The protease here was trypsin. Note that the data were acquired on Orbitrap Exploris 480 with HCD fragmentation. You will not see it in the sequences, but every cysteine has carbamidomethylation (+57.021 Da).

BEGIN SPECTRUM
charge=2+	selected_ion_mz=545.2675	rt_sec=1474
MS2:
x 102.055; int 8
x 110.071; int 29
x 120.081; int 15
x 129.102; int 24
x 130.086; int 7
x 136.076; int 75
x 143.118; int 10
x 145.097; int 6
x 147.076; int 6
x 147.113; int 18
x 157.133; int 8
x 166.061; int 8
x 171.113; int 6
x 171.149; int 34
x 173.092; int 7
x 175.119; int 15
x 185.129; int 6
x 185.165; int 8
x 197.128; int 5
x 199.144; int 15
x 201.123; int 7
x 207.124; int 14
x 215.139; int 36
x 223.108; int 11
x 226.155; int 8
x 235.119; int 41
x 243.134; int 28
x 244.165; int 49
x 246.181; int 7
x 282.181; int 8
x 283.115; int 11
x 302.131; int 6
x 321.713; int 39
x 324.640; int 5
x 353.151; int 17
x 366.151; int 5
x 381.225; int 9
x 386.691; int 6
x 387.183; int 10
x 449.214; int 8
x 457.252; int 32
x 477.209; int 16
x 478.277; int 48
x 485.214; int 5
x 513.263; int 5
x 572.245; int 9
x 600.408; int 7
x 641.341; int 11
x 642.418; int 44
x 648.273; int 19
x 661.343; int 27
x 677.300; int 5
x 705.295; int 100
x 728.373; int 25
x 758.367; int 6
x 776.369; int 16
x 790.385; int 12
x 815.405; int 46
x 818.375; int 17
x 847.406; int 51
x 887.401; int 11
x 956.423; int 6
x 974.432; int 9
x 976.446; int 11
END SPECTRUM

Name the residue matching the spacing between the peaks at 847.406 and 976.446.
The interval measures 129.040 and matches glutamate (E), residue mass 129.043.

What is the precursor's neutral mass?
The expression (m/z − 1.00728) × 2 evaluates to 1088.520 Da.

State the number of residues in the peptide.
It contains 10 residues.

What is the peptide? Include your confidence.
LEADGFPQGR
Match probability: 99%

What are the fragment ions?
847.41 is y_8 | 215.14 is a_2 | 457.25 is y_4 | 243.13 is b_2 | 661.34 is y_6 | 776.37 is y_7 | 120.08 is Imm-F | 175.12 is y_1 | 976.45 is y_9 | 102.06 is Imm-E

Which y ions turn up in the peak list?
y1, y4, y6, y7, y8 and y9.

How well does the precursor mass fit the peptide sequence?
From the calculated m/z, 545.2698, an error of -4.2 ppm follows.

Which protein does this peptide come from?
Uncharacterized protein (FRZ02_04150, A0ABY3H1C3, Streptomyces albidoflavus), residues 299 to 308.